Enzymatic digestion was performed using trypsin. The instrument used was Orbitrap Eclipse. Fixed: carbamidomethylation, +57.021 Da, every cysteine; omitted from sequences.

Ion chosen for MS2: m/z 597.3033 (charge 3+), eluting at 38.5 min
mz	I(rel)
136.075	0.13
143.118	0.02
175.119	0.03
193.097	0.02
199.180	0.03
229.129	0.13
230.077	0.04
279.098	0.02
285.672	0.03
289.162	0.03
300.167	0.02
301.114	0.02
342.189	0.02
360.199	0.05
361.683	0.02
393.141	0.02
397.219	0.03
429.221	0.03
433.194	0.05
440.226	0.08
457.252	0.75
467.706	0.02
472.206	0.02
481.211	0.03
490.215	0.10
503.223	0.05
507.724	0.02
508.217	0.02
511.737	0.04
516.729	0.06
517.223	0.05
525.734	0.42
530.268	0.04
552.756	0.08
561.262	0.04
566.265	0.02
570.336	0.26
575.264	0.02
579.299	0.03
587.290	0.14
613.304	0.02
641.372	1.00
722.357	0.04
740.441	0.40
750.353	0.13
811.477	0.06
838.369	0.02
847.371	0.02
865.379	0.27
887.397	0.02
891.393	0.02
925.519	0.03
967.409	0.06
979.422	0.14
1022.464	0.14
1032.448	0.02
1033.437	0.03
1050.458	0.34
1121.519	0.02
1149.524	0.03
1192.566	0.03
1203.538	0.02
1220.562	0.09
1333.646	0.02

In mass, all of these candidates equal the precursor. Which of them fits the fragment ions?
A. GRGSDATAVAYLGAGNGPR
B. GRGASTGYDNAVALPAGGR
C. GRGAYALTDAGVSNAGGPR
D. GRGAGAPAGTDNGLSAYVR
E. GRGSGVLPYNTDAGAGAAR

Candidate B, GRGASTGYDNAVALPAGGR.

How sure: confident
Annotation:
  641.372 y7
  457.252 y5
  525.734 b11 2+
  740.441 y8
  1050.458 b11
  865.379 b9
  570.336 y6
  1022.464 a11
  979.422 b10
  587.290 b7
  750.353 b8
  136.075 Imm-Y
  229.129 y5 2+
  490.215 b10 2+
  1220.562 b13
  440.226 y5-NH3
  811.477 y9
  516.729 b11-H2O 2+
  360.199 y4
  433.194 b9 2+
  517.223 b11-NH3 2+
  530.268 b6
  230.077 int DN
  722.357 a8
  175.119 y1
  1033.437 b11-NH3
  925.519 y10
  1149.524 b12
  429.221 b5
  285.672 y6 2+
  289.162 y3
  481.211 b10-H2O 2+
  1192.566 a13
  1333.646 b14
  575.264 b12 2+
  342.189 b4
  301.114 int DNA
  1203.538 b13-NH3
  279.098 int YD
  1032.448 b11-H2O
  566.265 b12-H2O 2+
  393.141 int YDN
  847.371 b9-H2O